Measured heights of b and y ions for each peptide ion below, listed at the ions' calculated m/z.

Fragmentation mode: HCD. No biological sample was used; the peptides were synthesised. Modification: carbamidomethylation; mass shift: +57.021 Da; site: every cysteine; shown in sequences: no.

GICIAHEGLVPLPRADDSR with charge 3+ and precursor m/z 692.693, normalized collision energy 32
```
171.113  6 [b2]
175.119  11 [y1]
262.151  100 [y2]
331.143  38 [b3]
377.178  9 [y3]
444.228  6 [b4]
513.770  7 [y9++]
515.265  4 [b5]
563.304  4 [y10++]
619.846  3 [y11++]
648.357  33 [y12++]
652.324  7 [b6]
712.878  34 [y13++]
781.408  45 [y14++]
816.926  65 [y15++]
838.388  4 [b8]
850.451  3 [b16++]
873.468  20 [y16++]
907.965  23 [b17++]
951.472  8 [b9]
953.484  11 [y17++]
1026.533  6 [y9]
1050.540  9 [b10]
```

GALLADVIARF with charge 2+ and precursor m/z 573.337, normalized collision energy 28
```
129.066  2 [b2]
166.086  5 [y1]
242.150  72 [b3]
322.187  6 [y2]
355.234  18 [b4]
393.224  13 [y3]
426.271  10 [b5]
452.766  4 [y8++]
490.798  1 [b10++]
506.309  22 [y4]
509.308  3 [y9++]
541.298  3 [b6]
605.377  18 [y5]
640.366  5 [b7]
720.404  57 [y6]
753.451  1 [b8]
791.441  100 [y7]
904.525  38 [y8]
980.589  2 [b10]
1017.609  3 [y9]
```

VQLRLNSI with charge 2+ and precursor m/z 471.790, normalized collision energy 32
```
132.102  12 [y1]
219.134  14 [y2]
228.134  27 [b2]
341.218  1 [b3]
362.727  2 [b6++]
406.243  1 [b7++]
497.319  11 [b4]
602.362  21 [y5]
610.404  4 [b5]
715.446  100 [y6]
724.446  22 [b6]
811.478  13 [b7]
843.505  41 [y7]
```

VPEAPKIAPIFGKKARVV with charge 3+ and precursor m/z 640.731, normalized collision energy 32
```
197.128  16 [b2]
326.171  20 [b3]
350.745  6 [y6++]
373.256  2 [y3]
379.256  10 [y7++]
397.208  20 [b4]
444.293  18 [y4]
452.269  10 [b9++]
452.790  24 [y8++]
508.811  4 [b10++]
509.332  2 [y9++]
557.858  26 [y10++]
572.388  29 [y5]
582.345  2 [b11++]
593.377  16 [y11++]
649.919  18 [y12++]
700.483  8 [y6]
713.966  14 [y13++]
757.504  31 [y7]
762.493  100 [y14++]
798.011  27 [y15++]
806.477  6 [b8]
862.533  22 [y16++]
904.573  26 [y8]
911.059  16 [y17++]
1016.614  6 [b10]
1017.657  6 [y9]
1114.709  31 [y10]
1185.747  14 [y11]
1298.831  8 [y12]
```

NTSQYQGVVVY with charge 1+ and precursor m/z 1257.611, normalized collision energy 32
```
216.098  100 [b2]
281.150  3 [y2]
303.130  7 [b3]
431.188  34 [b4]
594.252  35 [b5]
722.310  7 [b6]
779.332  19 [b7]
878.400  11 [b8]
977.469  3 [b9]
```

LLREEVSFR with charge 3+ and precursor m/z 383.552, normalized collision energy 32
```
175.119  22 [y1]
205.113  1 [y3++]
227.175  1 [b2]
322.187  10 [y2]
383.277  4 [b3]
409.219  50 [y3]
461.741  28 [y7++]
508.288  15 [y4]
512.319  5 [b4]
518.283  100 [y8++]
637.330  6 [y5]
641.362  24 [b5]
766.373  13 [y6]
```

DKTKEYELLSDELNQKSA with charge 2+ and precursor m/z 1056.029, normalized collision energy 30
```
244.129  32 [b2]
305.182  67 [y3]
345.177  30 [b3]
433.241  34 [y4]
473.272  24 [b4]
547.283  49 [y5]
602.314  44 [b5]
660.367  26 [y6]
726.349  15 [b12++]
765.378  33 [b6]
789.410  44 [y7]
894.420  52 [b7]
903.941  41 [b15++]
904.437  34 [y8]
934.468  32 [y16++]
967.989  50 [b16++]
991.469  83 [y9]
998.515  48 [y17++]
1007.504  72 [b8]
1011.505  54 [b17++]
1104.553  48 [y10]
1120.589  100 [b9]
1207.620  24 [b10]
1217.637  23 [y11]
1322.647  40 [b11]
1346.680  27 [y12]
1451.690  30 [b12]
1509.743  30 [y13]
1564.774  40 [b13]
```

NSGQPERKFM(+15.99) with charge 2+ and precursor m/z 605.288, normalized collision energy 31
```
166.053  28 [y1]
202.082  44 [b2]
259.104  13 [b3]
313.122  12 [y2]
387.162  23 [b4]
412.210  14 [y6++]
441.217  4 [y3]
476.239  2 [y7++]
504.750  26 [y8++]
522.765  24 [b9++]
548.266  30 [y9++]
613.258  3 [b6]
726.360  2 [y5]
769.359  4 [b7]
823.413  100 [y6]
897.454  10 [b8]
951.472  5 [y7]
1008.493  13 [y8]
1044.522  5 [b9]
```

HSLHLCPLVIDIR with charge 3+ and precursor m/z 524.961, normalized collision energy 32
```
175.119  8 [y1]
225.098  6 [b2]
238.124  13 [b4++]
288.203  100 [y2]
294.666  12 [b5++]
338.182  8 [b3]
374.682  41 [b6++]
403.230  7 [y3]
413.263  11 [y7++]
423.208  11 [b7++]
475.241  32 [b4]
479.750  19 [b8++]
493.279  4 [y8++]
516.314  20 [y4]
529.284  5 [b9++]
588.325  21 [b5]
615.382  37 [y5]
618.350  2 [y10++]
643.340  2 [b11++]
718.408  2 [y12++]
728.466  15 [y6]
748.356  19 [b6]
825.519  72 [y7]
958.493  4 [b8]
985.550  9 [y8]
1057.561  2 [b9]
1098.634  2 [y9]
```

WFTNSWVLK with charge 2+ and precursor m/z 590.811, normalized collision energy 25
```
147.113  15 [y1]
260.197  14 [y2]
334.155  23 [b2]
359.265  6 [y3]
435.203  4 [b3]
497.771  1 [y8++]
545.345  4 [y4]
632.377  5 [y5]
746.420  15 [y6]
847.467  100 [y7]
994.536  33 [y8]
1034.509  5 [b8]
```

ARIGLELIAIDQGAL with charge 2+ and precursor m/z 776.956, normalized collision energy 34
```
132.102  27 [y1]
203.139  13 [y2]
228.146  5 [b2]
260.160  6 [y3]
341.230  3 [b3]
377.235  15 [b7++]
388.219  8 [y4]
433.777  24 [b8++]
469.295  24 [b9++]
503.246  6 [y5]
511.335  6 [b5]
525.837  5 [b10++]
583.351  3 [b11++]
616.330  2 [y6]
640.378  33 [b6]
675.891  39 [b13++]
687.367  2 [y7]
711.409  4 [b14++]
753.462  63 [b7]
866.546  73 [b8]
937.583  100 [b9]
1050.667  50 [b10]
1165.694  62 [b11]
1293.753  12 [b12]
1350.774  12 [b13]
1421.811  4 [b14]
```

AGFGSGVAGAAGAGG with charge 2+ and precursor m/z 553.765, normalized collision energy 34
```
129.066  29 [b2]
133.061  100 [y2]
204.098  17 [y3]
261.119  12 [y4]
276.134  6 [b3]
332.156  10 [y5]
333.156  6 [b4]
403.194  9 [y6]
460.215  7 [y7]
477.209  3 [b6]
531.252  15 [y8]
576.278  9 [b7]
647.315  7 [b8]
687.342  3 [y10]
704.336  13 [b9]
775.373  27 [b10]
846.410  5 [b11]
903.432  21 [b12]
```